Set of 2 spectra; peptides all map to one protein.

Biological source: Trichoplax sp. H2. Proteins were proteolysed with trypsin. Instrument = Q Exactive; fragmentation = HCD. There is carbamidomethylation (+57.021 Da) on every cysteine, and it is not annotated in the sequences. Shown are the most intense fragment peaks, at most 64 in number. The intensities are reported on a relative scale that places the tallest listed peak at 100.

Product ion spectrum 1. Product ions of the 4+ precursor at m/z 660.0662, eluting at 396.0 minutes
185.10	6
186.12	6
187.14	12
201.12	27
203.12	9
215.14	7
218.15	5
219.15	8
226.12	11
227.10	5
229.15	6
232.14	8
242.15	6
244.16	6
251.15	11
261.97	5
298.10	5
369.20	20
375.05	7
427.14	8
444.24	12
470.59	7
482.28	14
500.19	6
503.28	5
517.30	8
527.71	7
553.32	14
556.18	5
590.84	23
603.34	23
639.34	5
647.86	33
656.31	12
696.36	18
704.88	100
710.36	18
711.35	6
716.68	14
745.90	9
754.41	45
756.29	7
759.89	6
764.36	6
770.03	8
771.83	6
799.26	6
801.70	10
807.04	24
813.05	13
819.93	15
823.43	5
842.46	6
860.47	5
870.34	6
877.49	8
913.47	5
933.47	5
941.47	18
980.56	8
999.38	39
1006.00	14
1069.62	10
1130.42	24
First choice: SLECHEGGEMVNNFRPVQALHGR (99%)
Ion assignments:
y3^2 185.10
b2 201.12
y2 232.14
LH internal 251.15
CH internal 298.10
y3 369.20
ECH internal 427.14
y4 482.28
b9^2 500.19
y13^3 503.28
y9^2 517.30
y5 553.32
ECHE internal 556.18
y10^2 590.84
y11-NH3^2 639.34
y11^2 647.86
y12-NH3^2 696.36
y12^2 704.88
y19^3 716.68
y13-NH3^2 745.90
y13^2 754.41
b6 756.29
y20^3 770.03
y14^2 819.93
y8-NH3 860.47
b8 870.34
y8 877.49
y17^2 941.47
b9 999.38
y18^2 1006.00
b10 1130.42

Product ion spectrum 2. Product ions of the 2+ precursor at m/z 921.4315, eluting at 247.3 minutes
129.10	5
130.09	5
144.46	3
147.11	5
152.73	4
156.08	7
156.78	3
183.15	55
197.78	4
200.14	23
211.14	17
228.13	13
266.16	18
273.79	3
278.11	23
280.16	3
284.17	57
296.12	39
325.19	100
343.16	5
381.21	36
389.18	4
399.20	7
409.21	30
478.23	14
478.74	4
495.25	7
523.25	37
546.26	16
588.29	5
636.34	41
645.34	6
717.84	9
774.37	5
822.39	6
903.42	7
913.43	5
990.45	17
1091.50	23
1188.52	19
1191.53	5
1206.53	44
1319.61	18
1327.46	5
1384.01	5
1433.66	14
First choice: [Gln->pyro-Glu]-QSPINLDTSEEVFDHK (99%)
Ion assignments:
y1-H2O 129.10
y1-NH3 130.09
y1 147.11
PI-CO internal 183.15
IN-CO internal 200.14
PI internal 211.14
IN internal 228.13
y2-H2O 266.16
b3-H2O 278.11
y2 284.17
b3 296.12
PIN internal 325.19
NLD internal 343.16
a4 381.21
y3 399.20
b4 409.21
a5 495.25
b5 523.25
y4 546.26
b6 636.34
y5 645.34
y6 774.37
y14^2 822.39
y7 903.42
y8 990.45
y9 1091.50
y10-H2O 1188.52
y10 1206.53
y11 1319.61
y12 1433.66

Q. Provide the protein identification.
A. Carbonic anhydrase (TRIADDRAFT_63940, B3RXW0, Trichoplax adhaerens).

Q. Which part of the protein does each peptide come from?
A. QSPINLDTSEEVFDHK (23-38), SLECHEGGEMVNNFRPVQALHGR (227-249).

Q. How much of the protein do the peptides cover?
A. They cover 39 of 256 residues (15%).